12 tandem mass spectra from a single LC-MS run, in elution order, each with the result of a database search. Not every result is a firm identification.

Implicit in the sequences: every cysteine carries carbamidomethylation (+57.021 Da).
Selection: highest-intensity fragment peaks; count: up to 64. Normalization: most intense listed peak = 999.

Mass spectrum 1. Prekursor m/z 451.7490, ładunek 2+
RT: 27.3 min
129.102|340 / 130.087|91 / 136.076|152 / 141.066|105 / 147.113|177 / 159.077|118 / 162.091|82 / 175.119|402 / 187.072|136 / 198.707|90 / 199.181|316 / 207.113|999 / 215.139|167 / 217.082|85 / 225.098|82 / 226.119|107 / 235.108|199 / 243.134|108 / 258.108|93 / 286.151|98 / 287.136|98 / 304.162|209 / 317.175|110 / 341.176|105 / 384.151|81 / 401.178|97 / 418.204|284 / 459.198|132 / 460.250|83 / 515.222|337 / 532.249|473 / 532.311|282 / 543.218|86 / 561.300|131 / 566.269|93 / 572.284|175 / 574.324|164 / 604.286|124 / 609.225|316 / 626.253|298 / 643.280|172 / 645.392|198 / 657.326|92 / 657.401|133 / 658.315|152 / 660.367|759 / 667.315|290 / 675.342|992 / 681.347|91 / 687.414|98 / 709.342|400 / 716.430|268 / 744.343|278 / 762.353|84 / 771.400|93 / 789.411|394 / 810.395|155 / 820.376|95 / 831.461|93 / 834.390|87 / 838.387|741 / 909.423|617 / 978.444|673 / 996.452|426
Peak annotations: y1 at 147.11; y5 at 532.31; y6 at 645.39; y7 at 716.43; y8 at 831.46; b2 at 187.07; b3 at 258.11; b7 at 657.33; y1-H2O at 129.10; y1-NH3 at 130.09; a2 at 159.08
Peptide call: ADALSQAVK
ID confidence: 0.85
Alternatives: none
Precursor neutral mass: 901.483 Da
Probably co-isolated: SFSHIHEASFQNNER/4 at m/z 451.46, with y1 at 175.12; b2 at 235.11; y2 at 304.16; y3 at 418.20; b4 at 459.20; y4 at 532.25; b5 at 572.28; b6 at 709.34; b7 at 838.39; b8 at 909.42; b9 at 996.45

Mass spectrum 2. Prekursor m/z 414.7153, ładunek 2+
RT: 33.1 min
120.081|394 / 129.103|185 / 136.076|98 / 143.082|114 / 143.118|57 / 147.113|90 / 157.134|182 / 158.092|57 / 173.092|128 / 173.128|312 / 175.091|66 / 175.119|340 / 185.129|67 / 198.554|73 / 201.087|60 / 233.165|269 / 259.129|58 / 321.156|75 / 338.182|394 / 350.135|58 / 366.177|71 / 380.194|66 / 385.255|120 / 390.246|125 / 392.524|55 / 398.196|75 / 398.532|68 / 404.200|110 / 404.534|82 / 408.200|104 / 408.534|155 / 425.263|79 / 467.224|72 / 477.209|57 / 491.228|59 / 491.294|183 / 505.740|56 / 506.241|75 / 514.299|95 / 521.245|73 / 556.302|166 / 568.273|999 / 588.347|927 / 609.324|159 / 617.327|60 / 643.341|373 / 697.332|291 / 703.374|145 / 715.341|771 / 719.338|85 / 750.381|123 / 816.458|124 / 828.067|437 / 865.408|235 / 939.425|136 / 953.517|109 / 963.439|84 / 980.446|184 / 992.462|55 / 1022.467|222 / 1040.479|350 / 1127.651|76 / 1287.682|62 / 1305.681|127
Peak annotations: y1 at 147.11; y6 at 715.34; b3 at 338.18; b5 at 568.27; y1-H2O at 129.10; y6-H2O at 697.33
Peptide call: LHSTENK
ID confidence: 0.30
Alternatives: none
Precursor neutral mass: 827.416 Da
Probably co-isolated: MAEQLEHLDPTSKR/4 at m/z 414.46, with y1 at 175.12; y3 at 390.25; y4 at 491.29; y5 at 588.35; y6 at 703.37; y7 at 816.46; y8 at 953.52

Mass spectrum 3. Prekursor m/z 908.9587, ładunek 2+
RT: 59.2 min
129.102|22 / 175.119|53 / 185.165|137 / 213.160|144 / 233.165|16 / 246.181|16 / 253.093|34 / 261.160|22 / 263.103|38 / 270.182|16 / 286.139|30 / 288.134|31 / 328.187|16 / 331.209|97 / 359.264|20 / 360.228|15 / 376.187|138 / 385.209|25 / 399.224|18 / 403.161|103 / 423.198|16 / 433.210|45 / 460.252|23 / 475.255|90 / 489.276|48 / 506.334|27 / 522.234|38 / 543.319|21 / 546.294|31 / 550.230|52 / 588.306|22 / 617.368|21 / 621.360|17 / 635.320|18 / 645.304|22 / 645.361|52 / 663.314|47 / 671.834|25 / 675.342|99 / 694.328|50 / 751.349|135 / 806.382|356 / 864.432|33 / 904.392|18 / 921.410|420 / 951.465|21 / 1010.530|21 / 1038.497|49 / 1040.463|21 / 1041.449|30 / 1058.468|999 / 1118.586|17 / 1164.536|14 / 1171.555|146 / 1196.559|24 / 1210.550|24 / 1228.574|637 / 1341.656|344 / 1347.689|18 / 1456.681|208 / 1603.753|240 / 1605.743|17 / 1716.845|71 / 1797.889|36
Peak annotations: y1 at 175.12; y3 at 331.21; y4 at 460.25; y5 at 588.31; y6 at 675.34; y7 at 806.38; y8 at 921.41; y9 at 1058.47; y10 at 1171.56; y11 at 1228.57; y12 at 1341.66; y13 at 1456.68; y14 at 1603.75; y15 at 1716.85; b2 at 213.16; b3 at 360.23; b4 at 475.26; b6 at 645.36; b9 at 1010.53; y9-H2O at 1040.46; y9-NH3 at 1041.45; a2 at 185.17; a6 at 617.37; internal LF-CO at 233.17; internal HD at 253.09; internal LF at 261.16; internal FD at 263.10; internal DLG at 286.14; internal LFD at 376.19; internal DLGI at 399.22; internal GIHD at 423.20; internal FDLG at 433.21
Peptide call: VLFDLGIHDMSQEGVR isolated at M+1
ID confidence: 0.90
Alternatives: none
Precursor neutral mass: 1815.903 Da (M+1 peak)

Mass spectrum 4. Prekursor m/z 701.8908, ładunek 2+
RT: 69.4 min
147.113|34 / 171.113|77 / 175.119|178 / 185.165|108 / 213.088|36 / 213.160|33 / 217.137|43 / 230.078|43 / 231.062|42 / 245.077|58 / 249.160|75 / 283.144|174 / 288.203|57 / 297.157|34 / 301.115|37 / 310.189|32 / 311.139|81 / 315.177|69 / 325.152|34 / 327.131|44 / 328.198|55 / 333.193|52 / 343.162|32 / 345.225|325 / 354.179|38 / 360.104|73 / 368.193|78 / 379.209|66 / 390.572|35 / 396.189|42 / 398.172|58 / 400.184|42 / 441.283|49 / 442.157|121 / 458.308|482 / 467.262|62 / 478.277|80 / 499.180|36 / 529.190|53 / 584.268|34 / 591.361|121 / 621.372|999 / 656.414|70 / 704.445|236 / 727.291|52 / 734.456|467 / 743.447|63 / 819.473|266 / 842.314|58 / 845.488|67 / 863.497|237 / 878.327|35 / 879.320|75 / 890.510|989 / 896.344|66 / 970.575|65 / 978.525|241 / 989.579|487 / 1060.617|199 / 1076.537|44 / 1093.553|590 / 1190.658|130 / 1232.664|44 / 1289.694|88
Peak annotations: none
Peptide call: unknown
Precursor neutral mass: 1401.767 Da
Part of the spectrum fits: YFSPDNDGIDDELYIGLR/3 at m/z 701.33, with y1 at 175.12; y2 at 288.20; b2 at 311.14; y3 at 345.23; b3 at 398.17; y4 at 458.31; y5 at 621.37; y6 at 734.46; y7 at 863.50; b8 at 896.34; y8 at 978.53; y9 at 1093.55

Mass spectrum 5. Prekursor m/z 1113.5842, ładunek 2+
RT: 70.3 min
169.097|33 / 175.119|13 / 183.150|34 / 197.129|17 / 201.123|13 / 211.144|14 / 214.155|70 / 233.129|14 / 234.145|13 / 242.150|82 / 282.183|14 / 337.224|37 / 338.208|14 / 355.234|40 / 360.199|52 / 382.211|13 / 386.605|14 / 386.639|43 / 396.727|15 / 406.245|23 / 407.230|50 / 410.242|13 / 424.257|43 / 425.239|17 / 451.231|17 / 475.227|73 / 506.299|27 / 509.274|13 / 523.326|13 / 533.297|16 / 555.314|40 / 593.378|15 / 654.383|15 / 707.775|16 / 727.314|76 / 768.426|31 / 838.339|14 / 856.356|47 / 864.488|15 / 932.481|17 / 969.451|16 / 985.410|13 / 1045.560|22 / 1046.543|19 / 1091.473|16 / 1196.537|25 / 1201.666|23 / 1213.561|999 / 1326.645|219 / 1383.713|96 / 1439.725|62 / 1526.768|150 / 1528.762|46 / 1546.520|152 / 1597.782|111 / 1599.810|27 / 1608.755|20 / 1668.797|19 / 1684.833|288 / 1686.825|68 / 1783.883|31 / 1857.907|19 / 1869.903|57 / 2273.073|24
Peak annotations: none
Peptide call: not identified
Precursor neutral mass: 2225.154 Da
Part of the spectrum fits: QIISVSASLIPFLEHDDANR/2 at m/z 1113.08, with y1 at 175.12; b2 at 242.15; b3 at 355.23; y3 at 360.20; y4 at 475.23; y6 at 727.31; y7 at 856.36; y10 at 1213.56; y11 at 1326.65; y12 at 1439.73; y13 at 1526.77; y15 at 1684.83

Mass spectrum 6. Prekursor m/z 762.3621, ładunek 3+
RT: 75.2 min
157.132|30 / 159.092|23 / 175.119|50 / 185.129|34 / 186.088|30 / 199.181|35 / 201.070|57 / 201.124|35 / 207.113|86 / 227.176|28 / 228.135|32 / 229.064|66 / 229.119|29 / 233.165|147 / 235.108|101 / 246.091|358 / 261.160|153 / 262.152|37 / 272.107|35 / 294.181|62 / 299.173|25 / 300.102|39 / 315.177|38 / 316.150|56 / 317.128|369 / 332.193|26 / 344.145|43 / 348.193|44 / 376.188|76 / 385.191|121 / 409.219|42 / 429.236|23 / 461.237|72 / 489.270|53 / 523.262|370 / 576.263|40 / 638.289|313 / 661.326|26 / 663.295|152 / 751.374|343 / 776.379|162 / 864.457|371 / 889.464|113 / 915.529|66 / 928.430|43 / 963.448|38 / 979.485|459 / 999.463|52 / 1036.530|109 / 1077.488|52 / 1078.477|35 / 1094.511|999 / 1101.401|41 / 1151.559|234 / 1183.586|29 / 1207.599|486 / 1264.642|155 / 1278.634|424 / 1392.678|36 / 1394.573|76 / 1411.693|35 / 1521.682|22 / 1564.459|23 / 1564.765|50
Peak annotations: none
Peptide call: no confident match
Precursor neutral mass: 2284.064 Da
Part of the spectrum fits: MNALDDLIDNFSR/2 at m/z 762.36, with y1 at 175.12; b2 at 246.09; y2 at 262.15; b3 at 317.13; y3 at 409.22; y4 at 523.26; y5 at 638.29; y6 at 751.37; y7 at 864.46; y8 at 979.49; y9 at 1094.51; y10 at 1207.60; y11 at 1278.63; y12 at 1392.68

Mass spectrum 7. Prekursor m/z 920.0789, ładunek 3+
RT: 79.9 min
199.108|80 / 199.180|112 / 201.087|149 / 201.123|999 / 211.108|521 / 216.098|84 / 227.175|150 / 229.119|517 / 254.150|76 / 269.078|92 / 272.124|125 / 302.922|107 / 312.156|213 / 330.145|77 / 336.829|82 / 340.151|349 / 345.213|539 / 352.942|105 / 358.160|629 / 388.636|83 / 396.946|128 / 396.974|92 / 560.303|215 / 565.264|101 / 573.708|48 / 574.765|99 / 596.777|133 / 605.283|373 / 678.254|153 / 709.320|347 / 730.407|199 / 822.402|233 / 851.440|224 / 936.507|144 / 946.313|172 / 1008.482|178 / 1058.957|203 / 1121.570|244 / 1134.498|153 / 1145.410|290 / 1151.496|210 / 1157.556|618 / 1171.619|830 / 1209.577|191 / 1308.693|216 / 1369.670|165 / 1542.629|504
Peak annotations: none
Peptide call: none found
Precursor neutral mass: 2757.215 Da

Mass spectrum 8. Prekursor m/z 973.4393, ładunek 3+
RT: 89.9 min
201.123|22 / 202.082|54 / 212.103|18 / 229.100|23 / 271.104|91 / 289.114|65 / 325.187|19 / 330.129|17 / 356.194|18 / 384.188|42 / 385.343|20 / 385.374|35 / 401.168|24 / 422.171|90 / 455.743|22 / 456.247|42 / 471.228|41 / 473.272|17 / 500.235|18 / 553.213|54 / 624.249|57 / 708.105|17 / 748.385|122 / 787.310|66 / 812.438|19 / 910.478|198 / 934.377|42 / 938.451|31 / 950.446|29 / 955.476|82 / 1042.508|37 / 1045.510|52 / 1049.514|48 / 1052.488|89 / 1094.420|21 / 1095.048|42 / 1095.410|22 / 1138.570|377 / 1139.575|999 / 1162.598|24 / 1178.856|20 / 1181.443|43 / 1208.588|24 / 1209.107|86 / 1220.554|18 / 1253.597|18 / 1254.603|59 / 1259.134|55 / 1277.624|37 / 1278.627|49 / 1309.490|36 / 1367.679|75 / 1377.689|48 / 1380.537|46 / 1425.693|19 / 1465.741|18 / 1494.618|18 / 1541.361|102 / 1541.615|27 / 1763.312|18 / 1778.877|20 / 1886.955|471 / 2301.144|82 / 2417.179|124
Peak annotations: none
Peptide call: unidentified
Precursor neutral mass: 2917.296 Da

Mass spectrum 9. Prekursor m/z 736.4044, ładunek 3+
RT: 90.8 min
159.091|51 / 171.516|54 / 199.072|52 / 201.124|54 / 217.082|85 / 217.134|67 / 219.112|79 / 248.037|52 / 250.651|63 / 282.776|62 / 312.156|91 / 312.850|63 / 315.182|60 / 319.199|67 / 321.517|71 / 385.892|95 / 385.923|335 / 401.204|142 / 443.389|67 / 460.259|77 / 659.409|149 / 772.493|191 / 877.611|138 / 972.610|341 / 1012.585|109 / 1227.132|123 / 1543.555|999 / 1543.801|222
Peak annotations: y3 at 319.20; y6 at 659.41; y7 at 772.49; y9 at 972.61; b2 at 217.08; b4 at 401.20; y2-NH3 at 201.12; b2-H2O at 199.07; b3-H2O at 312.16
Peptide call: DTIAFAEPFSGVSLINIITAK
ID confidence: 0.90
Alternatives: none
Precursor neutral mass: 2206.191 Da

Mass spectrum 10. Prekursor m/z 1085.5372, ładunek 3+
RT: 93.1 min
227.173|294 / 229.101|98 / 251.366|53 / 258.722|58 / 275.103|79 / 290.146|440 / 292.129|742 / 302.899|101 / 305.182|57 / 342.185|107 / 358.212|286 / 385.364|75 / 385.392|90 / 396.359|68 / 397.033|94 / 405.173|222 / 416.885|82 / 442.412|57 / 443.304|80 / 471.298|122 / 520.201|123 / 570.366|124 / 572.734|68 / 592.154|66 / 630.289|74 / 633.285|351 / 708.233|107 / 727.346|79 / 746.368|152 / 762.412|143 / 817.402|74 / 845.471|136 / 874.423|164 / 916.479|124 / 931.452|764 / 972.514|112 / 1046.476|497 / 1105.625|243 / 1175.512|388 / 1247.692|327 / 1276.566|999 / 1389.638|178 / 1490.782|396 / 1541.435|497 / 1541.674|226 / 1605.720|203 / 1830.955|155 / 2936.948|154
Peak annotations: none
Peptide call: no peptide assigned
Precursor neutral mass: 3253.590 Da
Part of the spectrum fits: YQIPLFIVENGFGAVDTLTEDGQILDDDR/3 at m/z 1085.20, with y2 at 290.15; b2 at 292.13; y3 at 405.17; y4 at 520.20; y5 at 633.29; y6 at 746.37; y7 at 874.42; y8 at 931.45; y9 at 1046.48; y10 at 1175.51; y11 at 1276.57; y14 at 1605.72

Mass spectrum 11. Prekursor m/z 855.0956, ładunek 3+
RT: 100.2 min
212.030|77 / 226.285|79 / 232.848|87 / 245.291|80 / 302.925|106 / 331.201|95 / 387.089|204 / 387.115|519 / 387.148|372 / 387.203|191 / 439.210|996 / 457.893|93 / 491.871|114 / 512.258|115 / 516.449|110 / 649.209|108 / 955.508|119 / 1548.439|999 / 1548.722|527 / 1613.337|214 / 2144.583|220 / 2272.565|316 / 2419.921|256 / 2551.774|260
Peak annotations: none
Peptide call: none found
Precursor neutral mass: 2562.265 Da

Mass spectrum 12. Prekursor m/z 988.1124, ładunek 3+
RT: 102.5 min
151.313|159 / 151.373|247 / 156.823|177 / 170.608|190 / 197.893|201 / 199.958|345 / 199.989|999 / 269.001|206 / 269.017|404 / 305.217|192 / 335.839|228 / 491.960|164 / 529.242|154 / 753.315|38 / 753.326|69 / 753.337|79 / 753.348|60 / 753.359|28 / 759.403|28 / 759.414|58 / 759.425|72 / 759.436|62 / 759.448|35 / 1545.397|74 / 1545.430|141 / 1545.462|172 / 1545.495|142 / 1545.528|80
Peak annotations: none
Peptide call: unidentified
Precursor neutral mass: 2961.315 Da

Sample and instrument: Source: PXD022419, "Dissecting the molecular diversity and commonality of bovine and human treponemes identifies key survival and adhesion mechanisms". Sample conditions: organism: Treponema phagedenis; material: cell pellet. Proteolysis was carried out with trypsin. Source instrument: Q Exactive.